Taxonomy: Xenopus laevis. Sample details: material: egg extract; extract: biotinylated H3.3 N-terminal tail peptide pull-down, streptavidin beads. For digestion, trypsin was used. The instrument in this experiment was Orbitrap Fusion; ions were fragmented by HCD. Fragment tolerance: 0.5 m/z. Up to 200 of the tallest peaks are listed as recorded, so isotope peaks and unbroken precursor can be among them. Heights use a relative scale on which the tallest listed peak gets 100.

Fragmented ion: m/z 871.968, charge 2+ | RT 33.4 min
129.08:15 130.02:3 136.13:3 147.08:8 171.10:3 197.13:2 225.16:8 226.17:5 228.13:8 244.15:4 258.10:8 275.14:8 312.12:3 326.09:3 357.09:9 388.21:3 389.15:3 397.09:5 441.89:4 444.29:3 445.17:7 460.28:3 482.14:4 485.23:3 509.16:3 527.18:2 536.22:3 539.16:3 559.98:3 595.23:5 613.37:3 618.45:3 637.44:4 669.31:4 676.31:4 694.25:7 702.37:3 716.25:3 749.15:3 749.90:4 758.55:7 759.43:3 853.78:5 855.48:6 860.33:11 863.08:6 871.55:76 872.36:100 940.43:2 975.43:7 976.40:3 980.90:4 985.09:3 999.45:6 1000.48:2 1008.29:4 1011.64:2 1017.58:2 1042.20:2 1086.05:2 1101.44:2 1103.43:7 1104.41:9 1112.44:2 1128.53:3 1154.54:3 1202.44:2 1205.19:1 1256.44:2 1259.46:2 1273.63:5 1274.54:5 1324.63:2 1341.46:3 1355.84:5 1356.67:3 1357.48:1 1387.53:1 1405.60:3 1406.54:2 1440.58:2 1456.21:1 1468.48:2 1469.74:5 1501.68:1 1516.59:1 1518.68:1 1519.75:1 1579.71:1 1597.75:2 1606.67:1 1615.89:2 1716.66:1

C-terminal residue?
Lysine (K)

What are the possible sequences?
LNELGLKDGAQSEIQK
Probability: 95%
Runners-up: LNELGLKDAAQSDIQK (5%)

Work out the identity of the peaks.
[(147.08, "y1"), (275.14, "y2"), (388.21, "y3"), (860.33, "y8"), (975.43, "y9"), (1103.43, "y10"), (1273.63, "y12"), (637.44, "y12++"), (694.25, "y13++"), (758.55, "y14++"), (228.13, "b2"), (357.09, "b3"), (527.18, "b5"), (940.43, "b9"), (1011.64, "b10"), (129.08, "y1-H2O"), (258.10, "y2-NH3"), (509.16, "b5-H2O"), (1579.71, "b15-NH3"), (863.08, "precursor-H2O++"), (976.40, "y9 isotope"), (1274.54, "y12 isotope")]

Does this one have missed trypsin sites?
It contains 1, located after K7.

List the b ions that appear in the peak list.
b2, b3, b5, b9 and b10.

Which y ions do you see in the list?
y1, y2, y3, y8, y9, y10, y12, y13 and y14.

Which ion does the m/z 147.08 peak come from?
The peak at m/z 147.08 is assigned to y1, which represents the last residue (K), charge 1+.